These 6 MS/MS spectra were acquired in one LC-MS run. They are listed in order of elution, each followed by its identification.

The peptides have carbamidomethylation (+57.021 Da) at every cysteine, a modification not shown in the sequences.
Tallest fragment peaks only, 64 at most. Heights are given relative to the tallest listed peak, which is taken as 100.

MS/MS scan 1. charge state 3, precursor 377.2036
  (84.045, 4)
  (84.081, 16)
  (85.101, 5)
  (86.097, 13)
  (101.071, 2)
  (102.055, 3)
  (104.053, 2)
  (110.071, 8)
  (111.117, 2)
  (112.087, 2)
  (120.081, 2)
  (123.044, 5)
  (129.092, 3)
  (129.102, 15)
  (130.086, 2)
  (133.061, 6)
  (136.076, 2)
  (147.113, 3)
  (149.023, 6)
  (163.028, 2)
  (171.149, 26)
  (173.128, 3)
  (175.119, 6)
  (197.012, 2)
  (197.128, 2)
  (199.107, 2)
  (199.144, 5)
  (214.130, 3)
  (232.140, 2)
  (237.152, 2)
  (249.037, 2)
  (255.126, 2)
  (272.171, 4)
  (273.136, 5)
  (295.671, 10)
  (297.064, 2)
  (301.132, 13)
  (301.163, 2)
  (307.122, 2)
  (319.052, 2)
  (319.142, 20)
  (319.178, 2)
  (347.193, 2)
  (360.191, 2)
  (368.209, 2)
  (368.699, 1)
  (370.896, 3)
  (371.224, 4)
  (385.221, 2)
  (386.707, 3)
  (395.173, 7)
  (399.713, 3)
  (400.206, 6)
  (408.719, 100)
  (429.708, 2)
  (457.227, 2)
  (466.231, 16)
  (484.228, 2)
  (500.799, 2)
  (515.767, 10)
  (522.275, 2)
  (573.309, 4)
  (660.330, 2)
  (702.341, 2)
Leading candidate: VVDPETGRTR, 99%
Formula: C46H80N16O17
Assigned peaks:
imm(E-H2O) 84.045
imm(E) 102.055
imm(R-NH3) 112.087
a2 171.149
y1 175.119
b2 199.144
int GR 214.130
y5^2 295.671
y6^2 360.191
y7-H2O^2 399.713
y7-NH3^2 400.206
y7^2 408.719
y8-H2O^2 457.227
y8^2 466.231
y9^2 515.767
y5-NH3 573.309

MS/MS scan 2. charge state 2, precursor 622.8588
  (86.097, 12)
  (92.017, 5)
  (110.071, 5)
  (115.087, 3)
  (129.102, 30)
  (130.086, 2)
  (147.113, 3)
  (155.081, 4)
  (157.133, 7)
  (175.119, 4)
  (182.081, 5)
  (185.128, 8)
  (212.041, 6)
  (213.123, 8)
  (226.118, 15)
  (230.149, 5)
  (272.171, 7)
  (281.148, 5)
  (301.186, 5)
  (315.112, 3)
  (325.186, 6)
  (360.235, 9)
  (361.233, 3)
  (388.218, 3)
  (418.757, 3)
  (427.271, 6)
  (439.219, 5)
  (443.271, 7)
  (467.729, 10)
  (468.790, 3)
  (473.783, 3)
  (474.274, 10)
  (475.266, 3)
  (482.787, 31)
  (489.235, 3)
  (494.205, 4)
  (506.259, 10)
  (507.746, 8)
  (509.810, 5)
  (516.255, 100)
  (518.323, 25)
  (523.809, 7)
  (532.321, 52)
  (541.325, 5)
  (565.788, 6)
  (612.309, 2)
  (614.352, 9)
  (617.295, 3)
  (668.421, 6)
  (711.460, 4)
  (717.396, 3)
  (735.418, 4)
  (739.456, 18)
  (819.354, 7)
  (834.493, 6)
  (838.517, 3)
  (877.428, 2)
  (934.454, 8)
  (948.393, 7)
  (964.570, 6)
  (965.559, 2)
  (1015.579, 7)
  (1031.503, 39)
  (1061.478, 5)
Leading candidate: KTPTALWSRGK, 90%
Formula: C56H93N17O15; Organism: Mus musculus
Assigned peaks:
imm(L/I) 86.097
y1-H2O 129.102
y1-NH3 130.086
y1 147.113
b2-NH3 213.123
b2 230.149
y3 360.235
parent-NH3^2 614.352
y9 1015.579

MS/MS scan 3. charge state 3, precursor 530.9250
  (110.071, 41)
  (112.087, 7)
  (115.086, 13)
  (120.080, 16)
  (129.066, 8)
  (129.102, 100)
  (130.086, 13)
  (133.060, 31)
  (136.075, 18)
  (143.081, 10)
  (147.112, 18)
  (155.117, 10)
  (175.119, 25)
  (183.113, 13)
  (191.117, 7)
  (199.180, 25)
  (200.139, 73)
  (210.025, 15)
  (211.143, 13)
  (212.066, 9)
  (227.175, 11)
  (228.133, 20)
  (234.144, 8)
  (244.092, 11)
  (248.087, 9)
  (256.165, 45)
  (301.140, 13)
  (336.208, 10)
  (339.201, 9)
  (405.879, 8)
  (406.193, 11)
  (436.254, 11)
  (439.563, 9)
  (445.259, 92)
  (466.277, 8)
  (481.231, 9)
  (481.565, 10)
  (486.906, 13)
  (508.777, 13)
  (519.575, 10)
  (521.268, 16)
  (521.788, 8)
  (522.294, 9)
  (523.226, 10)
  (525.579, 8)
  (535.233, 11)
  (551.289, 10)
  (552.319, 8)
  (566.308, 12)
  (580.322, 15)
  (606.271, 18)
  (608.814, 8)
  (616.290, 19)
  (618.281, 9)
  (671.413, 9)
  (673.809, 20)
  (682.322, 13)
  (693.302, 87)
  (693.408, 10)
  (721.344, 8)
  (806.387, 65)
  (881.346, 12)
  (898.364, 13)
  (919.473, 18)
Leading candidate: NIKSHLGNVHDQDN, 90%
Formula: C65H103N23O24
Assigned peaks:
imm(H) 110.071
y1 133.060
a2 200.139
b2 228.133
y2 248.087
b3-NH3 339.201
int IKSH 466.277
b5 580.322
y11^2 618.281
y12-NH3^2 673.809
y12^2 682.322
b6 693.408
b13-NH3^2 721.344
y8-NH3 881.346
y8 898.364

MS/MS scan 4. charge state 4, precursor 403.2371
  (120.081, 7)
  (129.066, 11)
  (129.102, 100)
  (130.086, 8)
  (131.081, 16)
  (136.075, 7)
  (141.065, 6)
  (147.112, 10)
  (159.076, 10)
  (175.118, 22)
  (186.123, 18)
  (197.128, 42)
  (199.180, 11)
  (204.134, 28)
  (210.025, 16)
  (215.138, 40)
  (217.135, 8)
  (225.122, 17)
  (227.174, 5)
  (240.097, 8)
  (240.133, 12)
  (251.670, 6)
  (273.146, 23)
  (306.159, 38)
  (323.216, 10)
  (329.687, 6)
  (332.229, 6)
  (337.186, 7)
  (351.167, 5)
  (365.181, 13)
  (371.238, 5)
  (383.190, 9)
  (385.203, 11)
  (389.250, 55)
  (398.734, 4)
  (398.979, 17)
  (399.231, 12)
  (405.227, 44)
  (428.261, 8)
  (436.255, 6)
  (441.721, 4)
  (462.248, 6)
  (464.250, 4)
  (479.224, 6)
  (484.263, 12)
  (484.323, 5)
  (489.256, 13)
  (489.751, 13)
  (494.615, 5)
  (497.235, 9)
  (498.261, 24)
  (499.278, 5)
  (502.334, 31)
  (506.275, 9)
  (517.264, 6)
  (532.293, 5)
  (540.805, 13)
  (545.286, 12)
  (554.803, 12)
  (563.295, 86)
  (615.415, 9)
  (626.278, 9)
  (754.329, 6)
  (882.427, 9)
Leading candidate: (pyro)-QQKEEQKIILGKGK, 99%
Formula: C71H124N20O22
Assigned peaks:
y1-H2O 129.102
y1-NH3 130.086
y1 147.112
y2-H2O 186.123
y2 204.134
b2 240.097
y5^2 251.670
y3 332.229
b3-NH3 351.167
y4-H2O 371.238
y4 389.250
parent-H2O^4 398.734
parent-NH3^4 398.979
parent-NH3^4 M+1 399.231
b7^2 441.721
b4-H2O 479.224
b8-H2O^2 489.256
b8-NH3^2 489.751
b4 497.235
b8^2 498.261
y5 502.334
b9^2 554.803
y6 615.415
b5 626.278
b6 754.329
b7 882.427

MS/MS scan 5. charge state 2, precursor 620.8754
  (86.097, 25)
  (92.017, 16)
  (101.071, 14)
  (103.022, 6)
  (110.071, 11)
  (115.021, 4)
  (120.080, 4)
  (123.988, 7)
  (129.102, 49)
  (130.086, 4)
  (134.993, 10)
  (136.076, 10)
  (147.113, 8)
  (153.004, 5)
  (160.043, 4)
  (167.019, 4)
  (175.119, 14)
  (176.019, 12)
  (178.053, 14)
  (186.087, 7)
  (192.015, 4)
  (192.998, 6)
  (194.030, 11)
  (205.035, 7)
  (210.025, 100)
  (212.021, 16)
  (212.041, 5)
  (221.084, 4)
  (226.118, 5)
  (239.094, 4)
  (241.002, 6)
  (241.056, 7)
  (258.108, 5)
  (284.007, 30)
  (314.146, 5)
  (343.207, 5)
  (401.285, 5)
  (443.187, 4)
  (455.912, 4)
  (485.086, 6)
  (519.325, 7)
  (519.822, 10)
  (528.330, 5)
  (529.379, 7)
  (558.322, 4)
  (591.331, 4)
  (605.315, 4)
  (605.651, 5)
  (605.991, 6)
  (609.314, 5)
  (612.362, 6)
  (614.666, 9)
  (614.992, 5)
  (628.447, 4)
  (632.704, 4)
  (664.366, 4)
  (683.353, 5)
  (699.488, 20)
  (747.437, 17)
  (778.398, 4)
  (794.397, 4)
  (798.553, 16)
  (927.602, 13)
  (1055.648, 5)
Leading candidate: ANQEVAVKIIR, 99%
Formula: C54H97N17O16
Assigned peaks:
imm(L/I) 86.097
imm(Q) 101.071
y1 175.119
b2 186.087
b3 314.146
y3 401.285
b4 443.187
y9-H2O^2 519.325
y9-NH3^2 519.822
y9^2 528.330
y4 529.379
parent-NH3^2 612.362
y5 628.447
y6 699.488
y7 798.553
y8 927.602
y9 1055.648

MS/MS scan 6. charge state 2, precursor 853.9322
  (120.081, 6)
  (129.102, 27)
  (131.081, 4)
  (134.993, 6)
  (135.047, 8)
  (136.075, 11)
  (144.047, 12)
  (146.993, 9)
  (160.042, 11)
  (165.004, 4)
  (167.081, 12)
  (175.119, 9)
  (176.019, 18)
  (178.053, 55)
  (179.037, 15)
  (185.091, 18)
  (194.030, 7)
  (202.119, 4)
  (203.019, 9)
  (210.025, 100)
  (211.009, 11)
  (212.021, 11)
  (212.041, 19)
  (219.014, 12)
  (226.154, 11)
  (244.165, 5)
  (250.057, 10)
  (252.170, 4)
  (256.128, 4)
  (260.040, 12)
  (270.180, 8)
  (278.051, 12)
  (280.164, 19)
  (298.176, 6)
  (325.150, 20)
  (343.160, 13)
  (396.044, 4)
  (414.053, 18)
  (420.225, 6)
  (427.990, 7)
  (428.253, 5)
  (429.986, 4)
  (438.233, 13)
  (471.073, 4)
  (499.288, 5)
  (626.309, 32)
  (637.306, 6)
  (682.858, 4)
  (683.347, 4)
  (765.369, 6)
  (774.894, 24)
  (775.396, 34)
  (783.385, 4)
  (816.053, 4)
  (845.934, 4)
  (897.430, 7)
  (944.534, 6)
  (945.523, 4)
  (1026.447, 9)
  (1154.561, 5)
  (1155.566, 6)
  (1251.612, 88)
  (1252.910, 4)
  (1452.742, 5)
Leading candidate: SAPSIPKENFSCLTR, 99%
Formula: C73H119N21O24S
Assigned peaks:
imm(F) 120.081
a2 131.081
y1 175.119
b3 256.128
int PSI-H2O 280.164
int PSI 298.176
b4-H2O 325.150
b4 343.160
b5-H2O 438.233
y10^2 626.309
y11^2 682.858
y6-H2O 765.369
y13^2 774.894
y13^2 M+1 775.396
y6 783.385
y7 897.430
y9 1154.561
y9 M+1 1155.566
y10 1251.612

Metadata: The study covers Homo sapiens and Mus musculus. Cleavage enzyme: trypsin. Instrument | Q Exactive.